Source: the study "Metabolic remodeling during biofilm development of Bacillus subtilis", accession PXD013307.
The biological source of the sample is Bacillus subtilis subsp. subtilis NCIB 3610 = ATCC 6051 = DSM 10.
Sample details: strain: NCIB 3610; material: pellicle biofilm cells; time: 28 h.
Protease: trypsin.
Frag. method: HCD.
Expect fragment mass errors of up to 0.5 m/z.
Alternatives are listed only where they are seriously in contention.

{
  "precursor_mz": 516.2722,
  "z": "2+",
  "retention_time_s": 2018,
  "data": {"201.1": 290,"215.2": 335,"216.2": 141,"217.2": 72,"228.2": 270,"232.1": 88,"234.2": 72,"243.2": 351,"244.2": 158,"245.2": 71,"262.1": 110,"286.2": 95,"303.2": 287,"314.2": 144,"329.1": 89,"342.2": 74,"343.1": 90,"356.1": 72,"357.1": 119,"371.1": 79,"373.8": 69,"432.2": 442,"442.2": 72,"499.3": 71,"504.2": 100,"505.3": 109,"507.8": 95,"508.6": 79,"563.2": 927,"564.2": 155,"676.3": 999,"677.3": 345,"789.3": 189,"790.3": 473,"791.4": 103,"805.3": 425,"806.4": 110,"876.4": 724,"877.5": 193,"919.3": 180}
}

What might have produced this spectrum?
IELGDIESR
Probability: 98%
Also possible: none found

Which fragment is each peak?
a2 at 215.2; b2 at 243.2; y2 at 262.1; b3 at 356.1; y4 at 504.2; y6 at 676.3; y6+i at 677.3; y7 at 789.3

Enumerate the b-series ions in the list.
b2 and b3.